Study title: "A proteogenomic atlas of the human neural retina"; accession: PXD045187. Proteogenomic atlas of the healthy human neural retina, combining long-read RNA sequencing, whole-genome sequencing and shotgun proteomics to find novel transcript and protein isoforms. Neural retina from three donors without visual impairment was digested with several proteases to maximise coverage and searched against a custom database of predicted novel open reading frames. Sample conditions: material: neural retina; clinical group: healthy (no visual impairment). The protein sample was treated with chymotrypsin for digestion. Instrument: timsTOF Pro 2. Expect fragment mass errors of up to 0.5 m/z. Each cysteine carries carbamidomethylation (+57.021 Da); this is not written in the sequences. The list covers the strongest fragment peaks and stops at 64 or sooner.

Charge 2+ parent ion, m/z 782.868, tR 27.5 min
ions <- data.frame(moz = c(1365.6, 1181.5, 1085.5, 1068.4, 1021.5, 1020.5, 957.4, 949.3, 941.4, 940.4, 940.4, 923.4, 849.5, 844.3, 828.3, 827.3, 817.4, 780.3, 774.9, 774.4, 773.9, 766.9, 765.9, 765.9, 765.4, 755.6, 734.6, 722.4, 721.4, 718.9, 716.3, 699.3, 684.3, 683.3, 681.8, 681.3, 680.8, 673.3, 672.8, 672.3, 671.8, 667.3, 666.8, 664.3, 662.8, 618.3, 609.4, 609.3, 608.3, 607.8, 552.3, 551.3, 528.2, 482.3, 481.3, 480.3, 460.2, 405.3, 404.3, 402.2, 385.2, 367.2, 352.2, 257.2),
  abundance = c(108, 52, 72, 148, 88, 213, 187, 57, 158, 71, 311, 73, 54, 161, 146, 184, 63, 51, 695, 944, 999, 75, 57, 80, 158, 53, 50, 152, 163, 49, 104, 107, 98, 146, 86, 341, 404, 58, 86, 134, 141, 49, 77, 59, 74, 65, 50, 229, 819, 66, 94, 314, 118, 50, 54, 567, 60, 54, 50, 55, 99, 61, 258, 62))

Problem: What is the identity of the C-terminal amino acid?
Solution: Tryptophan (W).

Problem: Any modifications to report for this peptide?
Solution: No, nothing to report.

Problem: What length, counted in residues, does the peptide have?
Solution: 14 residues in total.

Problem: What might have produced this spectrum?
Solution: QAGQCGNQIGAKFW
Confidence in the match: 0.99

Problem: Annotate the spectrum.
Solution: 352.2: y2+ | 480.3: y3+ | 551.3: y4+ | 608.3: y5+ | 721.4: y6+ | 849.5: y7+ | 1020.5: y9+ | 1365.6: y12+ | 683.3: y12++ | 718.9: y13++ | 257.2: b3+ | 385.2: b4+ | 716.3: b7+ | 844.3: b8+ | 957.4: b9+ | 1085.5: b11+ | 680.8: b13++ | 367.2: b4-H2O+ | 528.2: b5-NH3+ | 699.3: b7-NH3+ | 827.3: b8-NH3+ | 940.4: b9-NH3+ | 1068.4: b11-NH3+ | 773.9: parent-H2O++ | 481.3: y3+ M+1 | 552.3: y4+ M+1 | 609.3: y5+ M+1 | 1021.5: y9+ M+1

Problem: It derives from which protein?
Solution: Tubulin beta-3 chain (TUBB3, Q13509), residues 8 to 21; it is shared, with other genes numbering 5.